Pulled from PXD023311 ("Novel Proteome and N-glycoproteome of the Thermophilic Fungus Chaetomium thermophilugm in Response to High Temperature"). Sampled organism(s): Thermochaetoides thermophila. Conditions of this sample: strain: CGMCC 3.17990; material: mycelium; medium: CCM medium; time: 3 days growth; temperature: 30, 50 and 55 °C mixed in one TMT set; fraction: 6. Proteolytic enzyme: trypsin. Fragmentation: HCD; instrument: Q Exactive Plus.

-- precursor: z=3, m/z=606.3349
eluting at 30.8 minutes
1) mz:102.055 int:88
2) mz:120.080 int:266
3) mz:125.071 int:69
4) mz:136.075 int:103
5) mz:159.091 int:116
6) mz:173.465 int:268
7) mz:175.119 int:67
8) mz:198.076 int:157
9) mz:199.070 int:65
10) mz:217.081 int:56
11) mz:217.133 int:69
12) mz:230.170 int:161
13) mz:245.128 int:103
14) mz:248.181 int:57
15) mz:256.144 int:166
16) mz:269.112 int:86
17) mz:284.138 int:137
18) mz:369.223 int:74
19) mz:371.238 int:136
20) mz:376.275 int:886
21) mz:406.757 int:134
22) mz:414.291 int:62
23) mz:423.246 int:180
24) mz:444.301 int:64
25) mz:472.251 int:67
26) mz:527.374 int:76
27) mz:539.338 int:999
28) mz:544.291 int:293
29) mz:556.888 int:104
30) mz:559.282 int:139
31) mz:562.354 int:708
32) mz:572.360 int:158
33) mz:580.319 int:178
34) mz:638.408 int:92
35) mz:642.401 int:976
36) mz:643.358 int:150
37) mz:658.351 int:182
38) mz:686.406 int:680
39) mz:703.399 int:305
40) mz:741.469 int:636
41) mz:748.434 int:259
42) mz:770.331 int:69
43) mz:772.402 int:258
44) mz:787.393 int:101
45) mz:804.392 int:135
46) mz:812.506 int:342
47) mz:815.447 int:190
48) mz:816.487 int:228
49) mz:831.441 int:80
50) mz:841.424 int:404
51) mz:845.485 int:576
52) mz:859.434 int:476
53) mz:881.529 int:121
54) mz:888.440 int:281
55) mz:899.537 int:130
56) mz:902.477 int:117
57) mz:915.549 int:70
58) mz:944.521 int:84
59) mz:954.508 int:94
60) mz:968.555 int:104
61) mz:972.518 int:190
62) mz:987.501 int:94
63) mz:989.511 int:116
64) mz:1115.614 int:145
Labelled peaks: 376.275 -> y1 +K[TMT6plex]; 562.354 -> y2 +W; 748.434 -> y3 +W; 845.485 -> y4 +P; 423.246 -> y4++; 544.291 -> b3 +[TMT6plex]-AQD; 643.358 -> b4 +V; 772.402 -> b5 +E; 859.434 -> b6 +S; 972.518 -> b7 +L; 841.424 -> b6-H2O; 954.508 -> b7-H2O; 831.441 -> a6; 944.521 -> a7; 102.055 -> immonium E; 159.091 -> immonium W; 230.170 -> intact tag
Best hit: [TMT6plex]-AQDVESLPWWK[TMT6plex]
Conf.: very high
Molecular formula: C80[13C]8H131N17[15N]2O22; Calculated monoisotopic mass: 1815.9925 Da; Precursor mass error: -5.3 ppm; Matched intensity: 36%; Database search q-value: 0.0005; From protein: Amino acid permease-like protein (CTHT_0037430, G0S7Y3); Order not fixed by the main ion series: A1-D3